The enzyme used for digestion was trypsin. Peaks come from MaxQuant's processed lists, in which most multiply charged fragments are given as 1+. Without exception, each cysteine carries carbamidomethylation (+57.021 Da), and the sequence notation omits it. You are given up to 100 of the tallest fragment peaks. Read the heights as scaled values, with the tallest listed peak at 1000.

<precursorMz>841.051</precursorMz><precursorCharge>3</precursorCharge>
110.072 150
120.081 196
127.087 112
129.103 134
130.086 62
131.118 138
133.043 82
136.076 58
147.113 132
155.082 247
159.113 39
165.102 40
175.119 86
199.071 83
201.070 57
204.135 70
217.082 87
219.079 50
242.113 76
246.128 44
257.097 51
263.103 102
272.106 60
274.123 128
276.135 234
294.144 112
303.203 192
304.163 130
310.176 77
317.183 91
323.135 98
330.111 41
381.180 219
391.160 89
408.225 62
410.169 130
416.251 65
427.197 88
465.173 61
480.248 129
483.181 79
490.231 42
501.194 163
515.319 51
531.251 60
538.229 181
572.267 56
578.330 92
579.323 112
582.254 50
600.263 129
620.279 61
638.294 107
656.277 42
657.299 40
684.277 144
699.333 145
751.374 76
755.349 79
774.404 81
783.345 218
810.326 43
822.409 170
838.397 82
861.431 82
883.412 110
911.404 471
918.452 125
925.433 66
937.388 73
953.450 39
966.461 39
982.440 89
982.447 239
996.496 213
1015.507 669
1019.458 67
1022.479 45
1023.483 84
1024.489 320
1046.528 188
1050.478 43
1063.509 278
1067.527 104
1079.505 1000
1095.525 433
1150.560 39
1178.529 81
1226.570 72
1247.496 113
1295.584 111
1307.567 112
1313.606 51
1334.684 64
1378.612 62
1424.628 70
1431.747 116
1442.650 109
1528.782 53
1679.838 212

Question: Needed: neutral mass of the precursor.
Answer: Evaluating 3 × (m/z − 1.00728) gives 2520.131 Da.

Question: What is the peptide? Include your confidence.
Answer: LCSGEHVGALAMSEPGSGSDVVSM(+15.99)K
Confidence: 99%
Lower-ranked matches: none close

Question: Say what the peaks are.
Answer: 110.072 [H immonium], 129.103 [y1-H2O], 130.086 [y1-NH3], 133.043 [C(cam) immonium], 147.113 [y1], 242.113 [internal PGS], 246.128 [a2], 274.123 [b2], 317.183 [y3-CH4SO], 381.180 [y3], 416.251 [y4-CH4SO], 480.248 [y4], 501.194 [internal PGSGSD], 515.319 [y5-CH4SO], 531.251 [y11-H2O++], 579.323 [y5], 657.299 [b13++], 684.277 [b6], 755.349 [a7], 774.404 [y8-CH4SO], 783.345 [b7], 838.397 [y8], 861.431 [y9-CH4SO], 883.412 [a9], 911.404 [b9], 918.452 [y10-CH4SO], 925.433 [y9], 982.447 [y10], 996.496 [a10], 1015.507 [y11-CH4SO], 1024.489 [b10], 1067.527 [a11], 1079.505 [y11], 1095.525 [b11], 1226.570 [b12], 1295.584 [y13], 1313.606 [b13], 1424.628 [b14-H2O], 1442.650 [b14]

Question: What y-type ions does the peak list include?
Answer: y1, y3, y4, y5, y8, y9, y10, y11 and y13.

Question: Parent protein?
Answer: Isovaleryl-CoA dehydrogenase, mitochondrial (LOC118280483, A0A2H1WEI4, Spodoptera frugiperda), residues 145 to 169.